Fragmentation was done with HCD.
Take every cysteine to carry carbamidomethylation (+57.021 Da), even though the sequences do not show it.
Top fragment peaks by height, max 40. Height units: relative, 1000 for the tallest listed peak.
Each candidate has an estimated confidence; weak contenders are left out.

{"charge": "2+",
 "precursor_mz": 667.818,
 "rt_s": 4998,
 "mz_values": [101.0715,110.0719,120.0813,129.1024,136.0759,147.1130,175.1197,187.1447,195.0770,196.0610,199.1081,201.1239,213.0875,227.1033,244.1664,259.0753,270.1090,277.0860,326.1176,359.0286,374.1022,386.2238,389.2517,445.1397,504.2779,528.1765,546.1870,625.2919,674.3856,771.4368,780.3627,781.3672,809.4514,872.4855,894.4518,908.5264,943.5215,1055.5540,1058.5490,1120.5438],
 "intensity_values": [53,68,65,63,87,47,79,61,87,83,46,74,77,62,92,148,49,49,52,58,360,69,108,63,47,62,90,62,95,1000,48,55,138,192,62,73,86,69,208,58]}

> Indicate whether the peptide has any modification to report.
Yes. What should be reported: oxidation on M2.

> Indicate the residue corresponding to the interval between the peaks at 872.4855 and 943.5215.
The separation is 71.0360, consistent with alanine (A) at residue mass 71.0371.

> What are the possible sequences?
EM[Oxidation]DATPGIDLTR
P(correct): 99%

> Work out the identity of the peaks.
175.1197,y1
389.2517,y3
504.2779,y4
674.3856,y6
771.4368,y7
386.2238,y7^2+
872.4855,y8
943.5215,y9
1058.5490,y10
277.0860,b2
213.0875,b2-64
259.0753,b2-18
374.1022,b3-18
445.1397,b4-18
546.1870,b5-18
199.1081,int. TP

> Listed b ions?
b2.

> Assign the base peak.
The signal at m/z 771.4368 corresponds to y7, namely the last 7 residues (PGIDLTR), charge 1+.